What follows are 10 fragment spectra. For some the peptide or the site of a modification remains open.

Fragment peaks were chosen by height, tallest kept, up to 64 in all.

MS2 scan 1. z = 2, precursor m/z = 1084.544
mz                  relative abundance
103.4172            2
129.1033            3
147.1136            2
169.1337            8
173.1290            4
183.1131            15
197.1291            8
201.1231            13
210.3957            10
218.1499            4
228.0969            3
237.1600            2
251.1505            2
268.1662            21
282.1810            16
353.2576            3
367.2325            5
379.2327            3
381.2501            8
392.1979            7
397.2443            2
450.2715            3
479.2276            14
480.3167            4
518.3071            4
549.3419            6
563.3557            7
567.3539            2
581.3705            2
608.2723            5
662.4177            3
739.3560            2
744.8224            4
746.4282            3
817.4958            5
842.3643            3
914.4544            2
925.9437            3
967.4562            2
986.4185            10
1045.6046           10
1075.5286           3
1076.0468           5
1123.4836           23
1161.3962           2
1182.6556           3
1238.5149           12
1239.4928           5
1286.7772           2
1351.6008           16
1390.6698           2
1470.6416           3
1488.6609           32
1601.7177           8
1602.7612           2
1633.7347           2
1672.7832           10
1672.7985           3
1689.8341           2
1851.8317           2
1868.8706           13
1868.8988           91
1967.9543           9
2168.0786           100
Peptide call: VTVPVAIHLDHGSSFESC[+71.0371]AK (90%)
Organism: Bacillus subtilis | Precursor neutral mass: 2167.073 Da
Fragment matches:
2168.0786	precursor
1868.8988	y17
1488.6609	y13
1123.4836	y10
268.1662	int(PVA)
282.1810	b3-H2O
1351.6008	y12
183.1131	b2-H2O
479.2276	y4
201.1231	b2
1238.5149	y11
1045.6046	b10
986.4185	y9
1672.7832	y15
1967.9543	y18
169.1337	int(VP-CO)
1601.7177	y14
197.1291	int(VP)
381.2501	int(PVAI)
392.1979	y3
549.3419	b6-H2O
1076.0468	precursor-NH3++
608.2723	y5
367.2325	int(VPVA)
817.4958	b8
744.8224	y13++
173.1290	a2
218.1499	y2
518.3071	int(PVAIH)
842.3643	y7
1075.5286	precursor-H2O++
1182.6556	b11
1470.6416	y13-H2O
129.1033	y1-H2O
925.9437	y17-H2O++
379.2327	b4-H2O
662.4177	b7-H2O
1689.8341	b16
397.2443	b4
147.1136	y1
251.1505	int(IH)
567.3539	b6

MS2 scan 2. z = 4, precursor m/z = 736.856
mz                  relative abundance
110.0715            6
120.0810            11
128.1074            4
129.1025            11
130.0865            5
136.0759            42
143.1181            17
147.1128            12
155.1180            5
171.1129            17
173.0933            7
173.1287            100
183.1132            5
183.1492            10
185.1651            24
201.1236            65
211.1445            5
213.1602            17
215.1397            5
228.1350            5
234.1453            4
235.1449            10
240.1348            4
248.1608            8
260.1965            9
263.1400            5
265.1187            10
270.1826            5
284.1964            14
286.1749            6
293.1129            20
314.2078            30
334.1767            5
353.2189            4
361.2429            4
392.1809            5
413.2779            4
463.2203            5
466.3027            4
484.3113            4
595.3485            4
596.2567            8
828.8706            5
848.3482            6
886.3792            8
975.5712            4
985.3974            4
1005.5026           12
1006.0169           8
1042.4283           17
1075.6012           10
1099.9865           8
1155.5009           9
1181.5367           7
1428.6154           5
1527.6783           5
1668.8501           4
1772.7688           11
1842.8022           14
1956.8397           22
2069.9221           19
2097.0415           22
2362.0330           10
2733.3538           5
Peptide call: SILVAVYELNADEVC[+71.0371]VIGHHDC[+71.0371]GMSK (45%); alternatively SLLVAVYELNADEVC[+71.0371]VIGHHDC[+71.0371]GMSK (45%)
The sequence fits with Ile and with Leu.
Precursor neutral mass: 2943.395 Da
Fragment matches for the leading candidate:
173.1287	a2
201.1236	b2
136.0759	immonium Y
314.2078	b3
185.1651	int(LV-CO)
1956.8397	y17
2097.0415	b19
293.1129	int(YE)
2069.9221	y18
1042.4283	y9
213.1602	int(LV)
143.1181	int(VA-CO)
171.1129	int(VA)
1842.8022	y16
284.1964	int(LVA)
147.1128	y1
129.1025	y1-H2O
265.1187	int(YE-CO)
2362.0330	y20
235.1449	int(VY-CO)
1155.5009	y10
886.3792	y15++
596.2567	y5
1099.9865	y19++
1181.5367	y20++
110.0715	immonium H
848.3482	y7
263.1400	int(VY)
130.0865	y1-NH3
1428.6154	y12
828.8706	y14++
1527.6783	y13
270.1826	int(VAV)
228.1350	int(LN)
334.1767	int(AVY)
392.1809	int(VYE)
463.2203	int(AVYE)
183.1132	b2-H2O
466.3027	b5-H2O
484.3113	b5
413.2779	b4
985.3974	y8
234.1453	y2

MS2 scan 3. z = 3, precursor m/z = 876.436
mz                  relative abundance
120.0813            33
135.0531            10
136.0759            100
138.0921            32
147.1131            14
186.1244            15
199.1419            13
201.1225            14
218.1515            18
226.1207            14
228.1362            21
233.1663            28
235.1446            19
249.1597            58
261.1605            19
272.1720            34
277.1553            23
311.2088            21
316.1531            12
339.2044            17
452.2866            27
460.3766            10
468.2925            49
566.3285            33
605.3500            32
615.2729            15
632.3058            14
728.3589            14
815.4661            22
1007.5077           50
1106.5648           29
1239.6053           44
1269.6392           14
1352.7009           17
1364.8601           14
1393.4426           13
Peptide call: YLTSFFDALATQYVDEFLGDIAK (90%)
PTMs: none | Chemical formula: C124H179N25O38 | Explained intensity: 36% | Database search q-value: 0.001 | Organism: Bacillus subtilis | Precursor neutral mass: 2626.286 Da | Order not shown by the fragments: Y1-L2, T3-Q12, Y13-V14, D15-I21
Fragment matches:
136.0759	immonium Y
249.1597	a2
1007.5077	y9
120.0813	immonium F
277.1553	b2
218.1515	y2
1269.6392	y11
201.1225	y2-NH3
147.1131	y1

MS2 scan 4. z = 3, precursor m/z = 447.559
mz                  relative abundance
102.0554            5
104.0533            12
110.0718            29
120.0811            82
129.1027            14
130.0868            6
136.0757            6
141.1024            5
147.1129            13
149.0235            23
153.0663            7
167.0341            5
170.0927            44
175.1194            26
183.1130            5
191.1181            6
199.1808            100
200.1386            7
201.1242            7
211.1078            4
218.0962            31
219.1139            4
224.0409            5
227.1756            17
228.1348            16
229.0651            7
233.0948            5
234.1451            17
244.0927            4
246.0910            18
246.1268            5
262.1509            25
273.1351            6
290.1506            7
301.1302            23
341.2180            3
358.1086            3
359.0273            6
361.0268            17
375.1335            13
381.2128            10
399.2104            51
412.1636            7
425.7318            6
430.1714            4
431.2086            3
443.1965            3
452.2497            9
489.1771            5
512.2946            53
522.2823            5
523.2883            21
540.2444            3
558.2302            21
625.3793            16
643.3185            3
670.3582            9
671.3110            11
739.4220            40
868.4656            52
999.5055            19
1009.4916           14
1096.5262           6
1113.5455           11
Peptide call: HYEQLFAAFSK (99%)
PTMs: none | Chemical formula: C64H89N15O17 | Explained intensity: 32% | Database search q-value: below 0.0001 | Organism: Bacillus subtilis | Precursor neutral mass: 1339.655 Da | Order not shown by the fragments: H1-Y2
Fragment matches:
120.0811	immonium F
110.0718	immonium H
262.1509	y5++
301.1302	b2
523.2883	y5
558.2302	b4
234.1451	y2
129.1027	y1-H2O
147.1129	y1
671.3110	b5
381.2128	y3
452.2497	y4
670.3582	y6
290.1506	int(FAA)
412.1636	b3-H2O
130.0868	y1-NH3
273.1351	a2
136.0757	immonium Y
102.0554	immonium E
430.1714	b3
643.3185	a5

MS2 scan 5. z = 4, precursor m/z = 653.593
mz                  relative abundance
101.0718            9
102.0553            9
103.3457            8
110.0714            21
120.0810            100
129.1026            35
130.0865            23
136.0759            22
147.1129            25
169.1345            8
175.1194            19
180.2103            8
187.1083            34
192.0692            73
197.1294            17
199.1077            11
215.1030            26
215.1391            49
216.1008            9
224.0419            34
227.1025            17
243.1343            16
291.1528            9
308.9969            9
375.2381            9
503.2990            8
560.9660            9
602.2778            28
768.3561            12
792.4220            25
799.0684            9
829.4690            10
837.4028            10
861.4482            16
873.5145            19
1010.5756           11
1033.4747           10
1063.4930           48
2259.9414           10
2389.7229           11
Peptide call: KDETGAPSFAEQLNIHTGLVQSLR (90%)
PTMs: none | Chemical formula: C113H183N33O38 | Explained intensity: 31% | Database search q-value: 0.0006 | Organism: Bacillus subtilis | Precursor neutral mass: 2610.343 Da | Order not shown by the fragments: K1-A6, P7-I15, T17-V20, S22-L23
Fragment matches:
120.0810	immonium F
602.2778	b6
110.0714	immonium H
873.5145	y8
175.1194	y1
227.1025	b2-NH3
768.3561	b8-H2O
1010.5756	y9
102.0553	immonium E
101.0718	immonium Q
375.2381	y3
503.2990	y4

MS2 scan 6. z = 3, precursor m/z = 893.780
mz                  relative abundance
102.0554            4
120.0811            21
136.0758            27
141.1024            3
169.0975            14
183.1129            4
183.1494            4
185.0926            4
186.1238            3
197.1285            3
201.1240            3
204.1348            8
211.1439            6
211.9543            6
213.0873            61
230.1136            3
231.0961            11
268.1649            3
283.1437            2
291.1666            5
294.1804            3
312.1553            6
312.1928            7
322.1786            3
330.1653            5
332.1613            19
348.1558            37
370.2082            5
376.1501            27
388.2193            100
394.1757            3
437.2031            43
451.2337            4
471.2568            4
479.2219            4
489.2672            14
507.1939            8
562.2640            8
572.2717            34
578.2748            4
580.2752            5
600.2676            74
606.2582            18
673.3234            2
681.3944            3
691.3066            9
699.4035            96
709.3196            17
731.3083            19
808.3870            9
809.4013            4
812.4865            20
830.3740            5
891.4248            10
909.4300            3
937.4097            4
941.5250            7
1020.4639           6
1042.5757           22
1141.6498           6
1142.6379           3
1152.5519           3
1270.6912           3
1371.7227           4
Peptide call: (-17.03)-QLPDYMVPAYFTEVTEIPLTPSGK (99%)
PTMs: cyclisation to pyroglutamate on the N-terminus | Chemical formula: C125H187N25O38S | Explained intensity: 85% | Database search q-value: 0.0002 | Organism: Bacillus subtilis | Precursor neutral mass: 2678.318 Da | Order not shown by the fragments: Q1-P3, P8-T12, P18-L19, G23-K24
Fragment matches:
388.2193	y4
699.4035	y7
600.2676	b5
213.0873	int(PD)
437.2031	b4
572.2717	a5
376.1501	int(PDY)
136.0758	immonium Y
1042.5757	y10
120.0811	immonium F
812.4865	y8
332.1613	int(PAY)
731.3083	b6
606.2582	int(PDYMV)
709.3196	int(PAYFTE)
169.0975	int(PA)
489.2672	y5
231.0961	int(TE)
204.1348	y2
507.1939	int(PDYM)
941.5250	y9
312.1928	int(PLT)
312.1553	int(TEV-H2O)
211.1439	int(LP)
1141.6498	y11
370.2082	y4-H2O
291.1666	y3
830.3740	b7
580.2752	int(PAYFT)
330.1653	int(TEV)
185.0926	int(PS)
183.1129	int(VT-H2O)
102.0554	immonium E
471.2568	y5-H2O
183.1494	int(LP-CO)
294.1804	a3
141.1024	int(PA-CO)
197.1285	a2
268.1649	int(VPA)
186.1238	y2-H2O
681.3944	y7-H2O
201.1240	int(VT)
322.1786	b3
1270.6912	y12

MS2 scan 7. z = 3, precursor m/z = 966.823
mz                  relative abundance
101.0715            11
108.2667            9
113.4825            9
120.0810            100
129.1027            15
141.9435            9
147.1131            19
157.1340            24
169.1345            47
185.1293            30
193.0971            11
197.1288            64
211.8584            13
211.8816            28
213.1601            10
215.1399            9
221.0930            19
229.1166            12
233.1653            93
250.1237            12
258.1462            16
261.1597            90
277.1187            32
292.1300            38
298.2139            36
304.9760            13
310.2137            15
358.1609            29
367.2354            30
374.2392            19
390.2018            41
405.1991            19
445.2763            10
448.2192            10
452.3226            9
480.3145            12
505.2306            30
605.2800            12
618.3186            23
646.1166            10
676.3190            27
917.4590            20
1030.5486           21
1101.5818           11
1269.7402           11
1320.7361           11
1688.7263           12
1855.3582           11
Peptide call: GYAVGQFNLNNLEFTQAILQAAEEEK picked at isotope +1 (90%)
PTMs: none | Chemical formula: C129H197N33O43 | Explained intensity: 37% | Precursor neutral mass: 2897.447 Da (M+1 peak) | Order not shown by the fragments: G1-Y2, V4-G5, Q6-Q16, L19-Q20, A22-E23
Fragment matches:
120.0810	immonium F
390.2018	int(LEF)
292.1300	b3
298.2139	int(AIL)
676.3190	y6
1030.5486	y9
917.4590	y8
221.0930	b2
147.1131	y1
405.1991	y3
258.1462	y2-H2O
129.1027	y1-H2O
605.2800	y5
193.0971	a2
1101.5818	y10
101.0715	immonium Q
448.2192	b5

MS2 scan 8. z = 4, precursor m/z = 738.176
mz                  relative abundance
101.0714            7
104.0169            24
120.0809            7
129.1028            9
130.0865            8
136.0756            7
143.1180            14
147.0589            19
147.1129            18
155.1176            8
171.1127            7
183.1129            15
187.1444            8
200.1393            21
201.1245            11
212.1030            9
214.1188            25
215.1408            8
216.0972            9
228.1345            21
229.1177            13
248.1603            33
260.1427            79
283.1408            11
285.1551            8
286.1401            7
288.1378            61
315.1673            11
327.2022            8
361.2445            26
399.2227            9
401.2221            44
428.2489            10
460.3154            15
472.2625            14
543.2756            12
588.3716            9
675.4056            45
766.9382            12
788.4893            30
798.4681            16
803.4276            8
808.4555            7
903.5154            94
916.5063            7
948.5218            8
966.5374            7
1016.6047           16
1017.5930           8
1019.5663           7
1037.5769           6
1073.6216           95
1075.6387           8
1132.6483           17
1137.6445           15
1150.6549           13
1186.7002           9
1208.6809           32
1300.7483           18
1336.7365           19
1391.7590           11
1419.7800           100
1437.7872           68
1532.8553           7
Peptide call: C[+71.0371]LLAGIRPEIAQTIVNLGIDLSQVITK (90%)
Organism: Bacillus subtilis | Precursor neutral mass: 2948.675 Da
Fragment matches:
1419.7800	b13-H2O
1073.6216	y10
903.5154	y8
260.1427	a2
1437.7872	b13
288.1378	b2
675.4056	y6
401.2221	b3
248.1603	y2
1208.6809	b11
788.4893	y7
361.2445	y3
214.1188	int(VN)
228.1345	int(NL)
200.1393	int(NL-CO)
1336.7365	b12
147.0589	a1
147.1129	y1
1300.7483	y12
1016.6047	y9
798.4681	b7
1137.6445	b10
183.1129	int(LS-H2O)
460.3154	y4
143.1180	int(GI-CO)
472.2625	b4
229.1177	int(ID)
766.9382	b14-H2O++
315.1673	int(SQV)
201.1245	int(LS)
428.2489	int(TIVN)
588.3716	y5
399.2227	int(LGID)
1186.7002	y11
216.0972	int(SQ)
129.1028	y1-H2O
187.1444	int(TI-CO)
130.0865	y1-NH3
327.2022	int(IVN)
215.1408	int(TI)
285.1551	int(NLG)
101.0714	immonium Q
171.1127	int(GI)
1019.5663	y19-NH3++
1532.8553	b14-H2O
286.1401	int(GID)

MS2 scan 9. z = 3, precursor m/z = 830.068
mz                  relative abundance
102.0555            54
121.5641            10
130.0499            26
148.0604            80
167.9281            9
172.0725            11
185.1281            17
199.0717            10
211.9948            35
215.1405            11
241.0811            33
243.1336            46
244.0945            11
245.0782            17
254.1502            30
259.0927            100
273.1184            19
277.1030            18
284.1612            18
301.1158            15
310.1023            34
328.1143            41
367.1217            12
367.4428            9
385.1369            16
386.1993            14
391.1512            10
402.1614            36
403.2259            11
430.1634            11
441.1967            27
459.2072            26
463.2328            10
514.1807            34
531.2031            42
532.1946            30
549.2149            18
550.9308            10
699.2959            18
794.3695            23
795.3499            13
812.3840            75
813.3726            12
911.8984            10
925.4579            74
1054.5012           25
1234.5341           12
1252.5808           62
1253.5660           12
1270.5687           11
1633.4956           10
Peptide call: QGTDEPALLEESIAALTSLTGNEE (90%)
PTMs: none | Chemical formula: C104H170N26O44 | Explained intensity: 73% | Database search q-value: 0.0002 | Organism: Bacillus subtilis | Precursor neutral mass: 2487.182 Da | Order not shown by the fragments: Q1-D4, P6-A7, E11-S12, I13-L19, T20-G21
Fragment matches:
259.0927	y2-H2O
148.0604	y1
812.3840	b8
925.4579	b9
1252.5808	b12-H2O
102.0555	immonium E
243.1336	int(LE)
531.2031	b5
402.1614	b4
514.1807	b5-NH3
532.1946	y5-NH3
130.0499	y1-H2O
459.2072	int(LEES)
1054.5012	b10
794.3695	b8-H2O
273.1184	int(TGN)
549.2149	y5
699.2959	b7
277.1030	y2
185.1281	int(AL)
245.0782	int(DE)
385.1369	b4-NH3
301.1158	int(GNE)
795.3499	b8-NH3
1253.5660	b12-NH3
1270.5687	b12
215.1405	int(LT)
172.0725	int(GN)
430.1634	y4-H2O
244.0945	int(NE)
391.1512	y3

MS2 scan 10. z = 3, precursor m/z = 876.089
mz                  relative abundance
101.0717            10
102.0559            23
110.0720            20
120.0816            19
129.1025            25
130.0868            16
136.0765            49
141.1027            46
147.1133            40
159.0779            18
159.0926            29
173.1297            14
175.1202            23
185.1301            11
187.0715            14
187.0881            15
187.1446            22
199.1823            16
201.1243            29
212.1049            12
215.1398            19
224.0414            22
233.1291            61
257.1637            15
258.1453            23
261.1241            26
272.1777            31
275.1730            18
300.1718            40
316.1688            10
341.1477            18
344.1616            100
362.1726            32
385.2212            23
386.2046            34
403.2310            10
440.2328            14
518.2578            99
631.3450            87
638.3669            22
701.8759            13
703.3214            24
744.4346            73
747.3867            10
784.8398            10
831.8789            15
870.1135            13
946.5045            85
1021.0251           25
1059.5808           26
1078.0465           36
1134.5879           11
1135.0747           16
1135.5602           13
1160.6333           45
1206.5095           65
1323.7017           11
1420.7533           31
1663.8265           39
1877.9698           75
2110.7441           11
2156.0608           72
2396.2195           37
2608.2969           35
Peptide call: IWSAAC[+71.0371]STGEEPYTLAMLLDQQK (90%)
Organism: Bacillus subtilis | Precursor neutral mass: 2625.245 Da
Fragment matches:
344.1616	int(PYT-H2O)
518.2578	y4
631.3450	y5
946.5045	y8
744.4346	y6
1206.5095	b11
233.1291	int(PY-CO)
136.0765	immonium Y
1160.6333	y10
300.1718	b2
147.1133	y1
386.2046	y3-NH3
362.1726	int(PYT)
272.1777	a2
1420.7533	y12
159.0926	immonium W
261.1241	int(PY)
1059.5808	y9
129.1025	y1-H2O
703.3214	b6
102.0559	immonium E
258.1453	y2-NH3
385.2212	y3-H2O
187.1446	int(TL-CO)
215.1398	int(TL)
159.0779	int(SA)
275.1730	y2
130.0868	y1-NH3
257.1637	y2-H2O
440.2328	b4-H2O
187.0715	int(GE)
701.8759	y12-H2O++
185.1301	int(LA)
1323.7017	y11
316.1688	int(LAM)
403.2310	y3
101.0717	immonium Q

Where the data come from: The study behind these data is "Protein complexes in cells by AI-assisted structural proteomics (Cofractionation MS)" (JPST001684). The sample is from Bacillus subtilis subsp. subtilis str. 168. enzyme=trypsin. Spectra from Q Exactive.